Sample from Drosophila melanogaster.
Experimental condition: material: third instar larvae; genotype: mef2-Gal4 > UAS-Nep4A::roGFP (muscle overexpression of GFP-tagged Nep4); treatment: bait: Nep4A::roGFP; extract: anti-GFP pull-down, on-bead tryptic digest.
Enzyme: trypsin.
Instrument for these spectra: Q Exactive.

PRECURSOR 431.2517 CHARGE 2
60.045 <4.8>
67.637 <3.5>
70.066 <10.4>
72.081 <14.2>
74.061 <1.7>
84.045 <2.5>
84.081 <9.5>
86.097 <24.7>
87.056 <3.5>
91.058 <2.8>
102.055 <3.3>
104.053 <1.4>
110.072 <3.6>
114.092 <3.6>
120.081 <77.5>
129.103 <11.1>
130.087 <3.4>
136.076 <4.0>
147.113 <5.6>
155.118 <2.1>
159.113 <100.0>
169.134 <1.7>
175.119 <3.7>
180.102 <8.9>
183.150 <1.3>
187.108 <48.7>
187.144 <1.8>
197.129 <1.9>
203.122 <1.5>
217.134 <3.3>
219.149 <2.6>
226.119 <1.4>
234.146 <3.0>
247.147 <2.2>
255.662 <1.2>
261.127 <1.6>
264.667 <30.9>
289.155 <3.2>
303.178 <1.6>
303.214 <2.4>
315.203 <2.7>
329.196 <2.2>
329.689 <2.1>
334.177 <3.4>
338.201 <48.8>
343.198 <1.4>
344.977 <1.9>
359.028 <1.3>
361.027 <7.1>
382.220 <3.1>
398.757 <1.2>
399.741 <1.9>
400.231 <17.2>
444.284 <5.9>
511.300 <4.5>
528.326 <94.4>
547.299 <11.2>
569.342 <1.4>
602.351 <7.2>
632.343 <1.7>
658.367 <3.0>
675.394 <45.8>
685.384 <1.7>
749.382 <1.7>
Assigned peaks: 147.113 y1; 303.214 y2; 528.326 y4; 264.667 y4++; 675.394 y5; 338.201 y5++; 187.108 b2; 334.177 b3; 129.103 y1-H2O; 130.087 y1-NH3; 511.300 y4-NH3; 658.367 y5-NH3; 329.689 y5-NH3++; 60.045 a1; 159.113 a2; 219.149 VF-CO internal; 226.119 PQ internal; 247.147 VF internal; 382.220 PQR internal; 70.066 imm(P); 72.081 imm(V); 84.045 imm(Q-NH3); 84.081 imm(K-NH3); 120.081 imm(F)
Putative peptide: SVFPQRK (0.60)
Neutral mass: 860.489 Da